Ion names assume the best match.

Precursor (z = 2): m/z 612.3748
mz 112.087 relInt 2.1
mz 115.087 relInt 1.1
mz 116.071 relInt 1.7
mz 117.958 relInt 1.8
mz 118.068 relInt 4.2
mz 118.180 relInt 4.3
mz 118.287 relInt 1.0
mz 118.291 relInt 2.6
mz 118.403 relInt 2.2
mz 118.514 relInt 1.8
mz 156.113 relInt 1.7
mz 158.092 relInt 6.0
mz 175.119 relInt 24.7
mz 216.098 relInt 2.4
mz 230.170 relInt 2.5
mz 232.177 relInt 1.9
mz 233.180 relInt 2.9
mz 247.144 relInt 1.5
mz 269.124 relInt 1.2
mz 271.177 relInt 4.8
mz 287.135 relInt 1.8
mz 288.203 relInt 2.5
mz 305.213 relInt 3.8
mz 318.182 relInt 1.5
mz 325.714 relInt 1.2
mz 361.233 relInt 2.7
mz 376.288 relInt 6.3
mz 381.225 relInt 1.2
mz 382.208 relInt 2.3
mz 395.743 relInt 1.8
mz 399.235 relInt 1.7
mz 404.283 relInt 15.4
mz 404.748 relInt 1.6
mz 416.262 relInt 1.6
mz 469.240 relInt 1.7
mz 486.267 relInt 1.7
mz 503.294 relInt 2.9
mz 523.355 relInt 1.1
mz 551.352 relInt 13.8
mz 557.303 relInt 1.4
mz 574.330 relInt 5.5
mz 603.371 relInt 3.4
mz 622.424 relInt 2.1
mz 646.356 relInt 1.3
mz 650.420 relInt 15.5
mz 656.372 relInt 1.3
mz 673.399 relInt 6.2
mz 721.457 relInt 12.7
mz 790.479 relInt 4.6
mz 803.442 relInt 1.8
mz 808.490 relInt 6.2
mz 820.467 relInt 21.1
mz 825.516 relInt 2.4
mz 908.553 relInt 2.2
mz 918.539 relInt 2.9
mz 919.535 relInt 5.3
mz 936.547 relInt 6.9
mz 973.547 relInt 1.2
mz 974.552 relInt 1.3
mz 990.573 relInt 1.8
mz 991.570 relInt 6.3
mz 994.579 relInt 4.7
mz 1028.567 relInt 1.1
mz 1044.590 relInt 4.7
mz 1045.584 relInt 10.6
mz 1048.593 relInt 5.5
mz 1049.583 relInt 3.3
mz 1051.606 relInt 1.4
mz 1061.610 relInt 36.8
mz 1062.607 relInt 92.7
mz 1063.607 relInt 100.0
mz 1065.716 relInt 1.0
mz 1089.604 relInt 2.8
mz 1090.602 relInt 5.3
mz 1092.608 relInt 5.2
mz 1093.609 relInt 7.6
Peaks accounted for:
immonium R-NH3	112.087
y1-NH3	158.092
y1	175.119
internal ASQ-H2O	269.124
y2-NH3	271.177
internal ASQ	287.135
y2	288.203
cleaved tag	305.213
internal FVA	318.182
a1	376.288
y3-NH3	399.235
b1	404.283
y3	416.262
y4-NH3	486.267
y4	503.294
a2	523.355
b2	551.352
y5-NH3	557.303
y5	574.330
p-H2O 2+	603.371
a3	622.424
b3	650.420
y6-NH3	656.372
y6	673.399
b4	721.457
b5-H2O	790.479
y7-NH3	803.442
b5	808.490
y7	820.467
a6	908.553
b6-H2O	918.539
b6	936.547
Matches:
1. (tmtpro)-VFVASQLR - high, 99%
Formula: C50[13C]7H95N13[15N]2O14
Theoretical neutral mass: 1222.7358 Da
Intensity explained: 35%
Cleavages seen: 7 of 7
Protein match: Propionyl-CoA carboxylase alpha chain, mitochondrial (Pcca, Q91ZA3)
Residues: 528-535
Species: Mus musculus
Stretches of unproven order: none

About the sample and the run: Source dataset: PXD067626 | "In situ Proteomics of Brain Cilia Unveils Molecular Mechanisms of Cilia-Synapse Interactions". The sample derives from Mus musculus. Experimental condition: extract: streptavidin-enriched biotinylated proteins; fraction: fraction 3. Proteins were subjected to digestion with trypsin. The fragmentation method was HCD.